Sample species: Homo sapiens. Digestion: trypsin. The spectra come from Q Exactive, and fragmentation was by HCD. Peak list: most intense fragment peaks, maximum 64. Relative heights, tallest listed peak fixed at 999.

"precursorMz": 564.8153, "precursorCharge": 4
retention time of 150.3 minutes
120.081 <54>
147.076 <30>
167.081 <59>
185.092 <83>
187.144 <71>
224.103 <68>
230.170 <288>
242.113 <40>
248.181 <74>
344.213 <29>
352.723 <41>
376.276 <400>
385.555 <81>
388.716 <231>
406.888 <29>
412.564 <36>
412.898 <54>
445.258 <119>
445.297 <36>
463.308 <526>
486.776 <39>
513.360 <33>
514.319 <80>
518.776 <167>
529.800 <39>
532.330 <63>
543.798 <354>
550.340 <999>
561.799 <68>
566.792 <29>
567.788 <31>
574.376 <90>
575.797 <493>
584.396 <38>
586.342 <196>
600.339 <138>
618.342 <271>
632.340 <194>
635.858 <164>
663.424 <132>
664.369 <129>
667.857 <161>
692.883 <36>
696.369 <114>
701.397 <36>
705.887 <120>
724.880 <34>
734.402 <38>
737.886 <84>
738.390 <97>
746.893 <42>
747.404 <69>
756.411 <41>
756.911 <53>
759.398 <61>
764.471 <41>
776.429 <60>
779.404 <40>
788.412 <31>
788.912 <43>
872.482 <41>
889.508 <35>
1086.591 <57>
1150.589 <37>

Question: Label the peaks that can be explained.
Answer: 376.276 (y1+); 463.308 (y2+); 550.340 (y3+); 663.424 (y4+); 764.471 (y5+); 776.429 (b4+); 388.716 (b4++); 889.508 (b5+); 445.258 (b5++); 518.776 (b6++); 1150.589 (b7+); 575.797 (b7++); 632.340 (b8++); 667.857 (b9++); 696.369 (b10++); 746.893 (b11++); 445.297 (y2-H2O+); 532.330 (y3-H2O+); 759.398 (b4-NH3+); 872.482 (b5-NH3+); 1086.591 (b7-CH4SO+); 566.792 (b7-H2O++); 737.886 (b11-H2O++); 788.412 (b12-H2O++); 120.081 (Imm-F); 230.170 (tag ion); 738.390 (b11-H2O++ M+1); 788.912 (b12-H2O++ M+1)

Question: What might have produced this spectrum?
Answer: [TMT6plex]-FRQDLM[Oxidation]NIAGTTLSSK[TMT6plex]
Confidence: secure, 99%

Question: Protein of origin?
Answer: T-complex protein 1 subunit beta (CCT2, P78371), residues 155 to 170.

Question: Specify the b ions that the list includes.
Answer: b4, b5, b6, b7, b8, b9, b10 and b11.

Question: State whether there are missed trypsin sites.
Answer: n = 1; after R2.

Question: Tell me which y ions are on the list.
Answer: y1, y2, y3, y4 and y5.